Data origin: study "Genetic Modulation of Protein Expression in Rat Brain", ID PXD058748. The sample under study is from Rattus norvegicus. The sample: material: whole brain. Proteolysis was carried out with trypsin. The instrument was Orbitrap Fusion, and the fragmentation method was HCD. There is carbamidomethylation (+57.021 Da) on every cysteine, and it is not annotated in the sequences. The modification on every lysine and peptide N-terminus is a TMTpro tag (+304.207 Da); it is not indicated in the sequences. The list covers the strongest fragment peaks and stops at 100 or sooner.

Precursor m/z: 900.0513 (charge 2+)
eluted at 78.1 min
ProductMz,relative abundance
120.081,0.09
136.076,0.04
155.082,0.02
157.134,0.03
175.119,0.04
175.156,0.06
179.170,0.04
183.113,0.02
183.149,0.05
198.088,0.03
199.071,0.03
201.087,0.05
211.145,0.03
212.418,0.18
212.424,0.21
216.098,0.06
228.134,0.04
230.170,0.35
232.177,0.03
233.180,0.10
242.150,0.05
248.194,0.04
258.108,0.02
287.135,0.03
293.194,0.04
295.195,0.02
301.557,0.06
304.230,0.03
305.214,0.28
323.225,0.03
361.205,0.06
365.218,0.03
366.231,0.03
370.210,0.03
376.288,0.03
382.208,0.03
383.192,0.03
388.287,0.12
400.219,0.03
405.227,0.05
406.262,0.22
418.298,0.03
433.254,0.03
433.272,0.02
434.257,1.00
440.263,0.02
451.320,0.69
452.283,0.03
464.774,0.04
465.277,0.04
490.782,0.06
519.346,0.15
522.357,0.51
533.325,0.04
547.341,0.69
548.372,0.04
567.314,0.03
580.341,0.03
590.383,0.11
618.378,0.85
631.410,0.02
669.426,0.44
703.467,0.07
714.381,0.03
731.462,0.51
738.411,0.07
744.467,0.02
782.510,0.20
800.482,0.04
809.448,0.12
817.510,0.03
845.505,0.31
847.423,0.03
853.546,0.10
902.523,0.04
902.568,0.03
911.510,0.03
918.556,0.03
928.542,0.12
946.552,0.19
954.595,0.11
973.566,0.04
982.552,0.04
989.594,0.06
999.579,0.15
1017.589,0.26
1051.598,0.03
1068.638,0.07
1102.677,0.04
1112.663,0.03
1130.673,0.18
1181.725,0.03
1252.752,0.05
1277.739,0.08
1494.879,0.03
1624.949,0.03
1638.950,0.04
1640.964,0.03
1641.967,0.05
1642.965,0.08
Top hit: ELALNTALFAK - almost certain, 99%
Mods: only the fixed ones
Chemical formula: C71[13C]14H141N15[15N]4O22
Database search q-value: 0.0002
Protein: Sorting nexin-1 (Snx1, Q99N27)
Position in protein: 339-349
Neutral mass: 1798.088 Da
Residues whose order the peaks leave open: none
Assigned peaks: 120.081 (F immonium), 198.088 (internal-NT-H2O), 216.098 (internal-NT), 228.134 (internal-LN), 287.135 (internal-NTA), 305.214 (whole tag), 400.219 (internal-ALNT), 406.262 (a1), 434.257 (b1), 451.320 (y1), 519.346 (a2), 522.357 (y2), 547.341 (b2), 590.383 (a3), 618.378 (b3), 669.426 (y3), 703.467 (a4), 731.462 (b4), 782.510 (y4), 817.510 (a5), 845.505 (b5), 853.546 (y5), 918.556 (a6), 928.542 (b6-H2O), 946.552 (b6), 954.595 (y6), 989.594 (a7), 999.579 (b7-H2O), 1017.589 (b7), 1068.638 (y7), 1102.677 (a8), 1112.663 (b8-H2O), 1130.673 (b8), 1181.725 (y8), 1252.752 (y9), 1277.739 (b9)